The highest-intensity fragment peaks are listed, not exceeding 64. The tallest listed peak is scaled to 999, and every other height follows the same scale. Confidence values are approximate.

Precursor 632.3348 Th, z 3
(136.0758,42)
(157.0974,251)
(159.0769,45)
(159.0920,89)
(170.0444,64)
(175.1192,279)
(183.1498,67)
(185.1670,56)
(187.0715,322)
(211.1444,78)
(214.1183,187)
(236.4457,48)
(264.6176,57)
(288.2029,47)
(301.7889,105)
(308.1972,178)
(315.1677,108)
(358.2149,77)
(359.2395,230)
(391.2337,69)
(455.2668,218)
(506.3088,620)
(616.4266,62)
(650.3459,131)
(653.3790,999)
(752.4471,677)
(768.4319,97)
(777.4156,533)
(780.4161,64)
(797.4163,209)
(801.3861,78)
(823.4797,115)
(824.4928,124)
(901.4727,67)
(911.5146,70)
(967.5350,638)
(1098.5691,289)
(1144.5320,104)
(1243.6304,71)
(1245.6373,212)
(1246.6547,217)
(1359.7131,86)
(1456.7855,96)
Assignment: GVGEPPLFMGSAVFFAIR, firm, 99%
Modified residues: none; Molecular formula: C90H135N21O22S; Calculated monoisotopic mass: 1893.9811 Da; Bond coverage: 12 of 17; Taxon: Sordaria macrospora; Neutral mass: 1893.983 Da; Residues the ladder does not order: G1-V2, E4-L7, G10-S11
Ion assignments:
157.10,b2
159.08,int SA
175.12,y1
183.15,int PL-CO
187.07,int GE
211.14,int PL
214.12,b3
288.20,y2
308.20,int PPL
315.17,int GSAV
358.21,int PLF
359.24,y3
455.27,int PPLF
506.31,y4
650.35,b7
653.38,y5
752.45,y6
797.42,b8
823.48,y7
967.54,y9
1098.57,y10
1245.64,y11

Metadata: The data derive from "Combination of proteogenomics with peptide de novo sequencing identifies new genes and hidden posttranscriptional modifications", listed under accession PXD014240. Biological source: Sordaria macrospora. Recorded for this sample: strain: R19027 (wild type); genotype: wild type; genome: PRJNA391581; material: mycelium; time: 7 days; medium: BMM liquid medium; method: trypsin digestion, pH 8. The proteins underwent trypsin digestion.